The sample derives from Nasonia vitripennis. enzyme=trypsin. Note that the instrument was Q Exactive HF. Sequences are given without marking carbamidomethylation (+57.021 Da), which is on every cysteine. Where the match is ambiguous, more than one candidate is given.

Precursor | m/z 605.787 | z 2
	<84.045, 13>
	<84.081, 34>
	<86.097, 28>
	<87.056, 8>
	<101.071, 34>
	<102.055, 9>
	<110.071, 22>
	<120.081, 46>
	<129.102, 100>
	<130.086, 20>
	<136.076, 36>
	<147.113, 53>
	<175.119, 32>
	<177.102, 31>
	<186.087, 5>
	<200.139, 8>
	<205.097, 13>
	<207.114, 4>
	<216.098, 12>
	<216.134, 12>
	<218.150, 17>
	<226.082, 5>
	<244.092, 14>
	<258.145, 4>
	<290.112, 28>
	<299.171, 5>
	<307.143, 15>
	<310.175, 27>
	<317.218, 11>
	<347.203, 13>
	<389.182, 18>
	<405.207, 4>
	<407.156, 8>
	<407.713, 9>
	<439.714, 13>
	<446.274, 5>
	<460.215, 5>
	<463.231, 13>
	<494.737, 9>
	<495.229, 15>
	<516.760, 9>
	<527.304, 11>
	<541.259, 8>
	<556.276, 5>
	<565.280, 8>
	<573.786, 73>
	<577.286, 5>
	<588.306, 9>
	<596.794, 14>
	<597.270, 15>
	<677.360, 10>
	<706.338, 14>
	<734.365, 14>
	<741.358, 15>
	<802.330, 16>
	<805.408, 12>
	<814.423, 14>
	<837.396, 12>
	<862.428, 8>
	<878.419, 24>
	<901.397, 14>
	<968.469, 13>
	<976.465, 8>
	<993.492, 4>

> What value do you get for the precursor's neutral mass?
1209.559 Da. Working: subtract the proton mass 1.00728 from the m/z, then multiply by 2.

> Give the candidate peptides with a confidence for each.
GFQHNAM(ox)VYK (99%)

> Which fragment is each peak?
84.045,Q-NH3 immonium
84.081,K-NH3 immonium
87.056,N immonium
101.071,Q immonium
110.071,H immonium
120.081,F immonium
129.102,y1-H2O
130.086,y1-NH3
136.076,Y immonium
147.113,y1
177.102,a2
205.097,b2
310.175,y2
407.713,y7-CH4SO^2
439.714,y7^2
495.229,y8-NH3^2
556.276,y4
573.786,prec-CH4SO^2
597.270,prec-NH3^2
677.360,y6-CH4SO
741.358,y6
802.330,b7
814.423,y7-CH4SO
837.396,b8-CH4SO
878.419,y7
901.397,b8

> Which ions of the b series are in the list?
b2, b7 and b8.

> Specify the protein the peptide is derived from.
Class II aldolase/adducin N-terminal domain-containing protein (A0A7M7QRK8), residues 596 to 605 (shared; other genes: 13).